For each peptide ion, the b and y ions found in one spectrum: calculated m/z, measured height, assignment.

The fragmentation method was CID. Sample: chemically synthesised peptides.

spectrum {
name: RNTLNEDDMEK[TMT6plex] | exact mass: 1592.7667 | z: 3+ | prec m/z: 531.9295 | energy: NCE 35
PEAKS
253.16 | 3 y2^2+; 271.15 | 1 b2; 300.17 | 1 b5^2+; 318.68 | 15 y3^2+; 364.69 | 3 b6^2+; 372.20 | 2 b3; 376.28 | 100 y1; 422.20 | 8 b7^2+; 433.71 | 7 y5^2+; 479.71 | 31 b8^2+;
485.28 | 11 b4; 498.23 | 10 y6^2+; 505.32 | 83 y2; 545.24 | 27 b9^2+; 555.25 | 5 y7^2+; 599.33 | 6 b5; 609.76 | 85 b10^2+; 611.79 | 5 y8^2+; 636.36 | 12 y3; 662.32 | 40 y9^2+;
719.34 | 15 y10^2+; 728.37 | 7 b6; 751.39 | 4 y4; 843.40 | 6 b7; 866.41 | 2 y5; 958.42 | 18 b8; 1089.46 | 4 b9
}

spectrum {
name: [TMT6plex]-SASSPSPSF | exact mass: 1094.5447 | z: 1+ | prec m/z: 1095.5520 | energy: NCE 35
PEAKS
317.20 | 6 b1; 350.17 | 10 y3; 388.24 | 20 b2; 437.20 | 2 y4; 475.27 | 37 b3; 534.26 | 36 y5; 562.30 | 91 b4; 621.29 | 6 y6; 659.36 | 5 b5; 708.32 | 2 y7;
746.39 | 100 b6; 779.36 | 7 y8; 843.44 | 3 b7; 930.47 | 44 b8
}

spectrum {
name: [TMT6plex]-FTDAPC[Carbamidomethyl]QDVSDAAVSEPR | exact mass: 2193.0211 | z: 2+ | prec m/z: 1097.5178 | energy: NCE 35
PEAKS
377.24 | 7 b1; 478.29 | 6 b2; 488.25 | 4 y4; 587.31 | 4 y5; 593.31 | 100 b3; 658.35 | 3 y6; 664.35 | 28 b4; 729.39 | 57 y7; 761.40 | 1 b5; 765.85 | 2 y14^2+;
844.42 | 3 y8; 921.43 | 3 b6; 931.45 | 9 y9; 1030.52 | 39 y10; 1049.49 | 6 b7; 1145.54 | 6 y11; 1164.52 | 34 b8; 1263.59 | 8 b9; 1273.60 | 2 y12; 1350.62 | 3 b10;
1433.63 | 5 y13; 1465.65 | 33 b11; 1530.69 | 41 y14; 1536.68 | 4 b12; 1601.72 | 68 y15; 1607.72 | 5 b13; 1706.79 | 6 b14; 1716.75 | 5 y16; 1793.82 | 1 b15; 1817.80 | 7 y17;
1922.86 | 11 b16
}

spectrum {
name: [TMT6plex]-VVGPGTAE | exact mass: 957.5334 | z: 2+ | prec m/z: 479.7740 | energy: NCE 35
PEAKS
148.06 | 21 y1; 219.10 | 48 y2; 320.15 | 4 y3; 329.24 | 21 b1; 377.17 | 4 y4; 428.31 | 68 b2; 474.22 | 18 y5; 485.33 | 12 b3; 531.24 | 79 y6; 582.38 | 4 b4;
630.31 | 21 y7; 639.40 | 9 b5; 740.45 | 100 b6; 811.49 | 70 b7
}

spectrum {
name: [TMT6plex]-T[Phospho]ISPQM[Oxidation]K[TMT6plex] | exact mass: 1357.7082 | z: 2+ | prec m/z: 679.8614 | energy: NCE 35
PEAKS
374.71 | 10 y4^2+; 376.28 | 21 y1; 411.18 | 42 b1; 523.31 | 8 y2; 524.27 | 12 b2; 611.30 | 26 b3; 651.37 | 9 y3; 708.35 | 7 b4; 748.42 | 100 y4; 835.45 | 68 y5;
836.41 | 30 b5; 948.54 | 62 y6; 983.45 | 7 b6
}

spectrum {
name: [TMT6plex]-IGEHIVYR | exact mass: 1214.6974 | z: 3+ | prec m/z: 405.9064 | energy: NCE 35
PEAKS
175.12 | 5 y1; 275.67 | 2 y4^2+; 333.69 | 100 b4^2+; 338.18 | 12 y2; 343.25 | 2 b1; 344.20 | 16 y5^2+; 390.23 | 24 b5^2+; 437.25 | 74 y3; 439.77 | 5 b6^2+; 521.30 | 3 b7^2+;
529.32 | 45 b3; 550.33 | 47 y4; 666.38 | 25 b4
}

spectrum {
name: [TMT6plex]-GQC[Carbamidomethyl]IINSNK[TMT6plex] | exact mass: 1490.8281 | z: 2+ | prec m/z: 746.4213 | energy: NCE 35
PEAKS
287.19 | 10 b1; 376.28 | 42 y1; 415.25 | 27 b2; 459.28 | 6 y6^2+; 490.32 | 44 y2; 575.28 | 48 b3; 577.35 | 44 y3; 603.33 | 21 y8^2+; 688.36 | 81 b4; 691.39 | 100 y4;
801.45 | 85 b5; 804.48 | 98 y5; 915.49 | 52 b6; 917.56 | 42 y6; 1002.52 | 19 b7; 1077.59 | 46 y7; 1116.57 | 37 b8; 1205.65 | 13 y8
}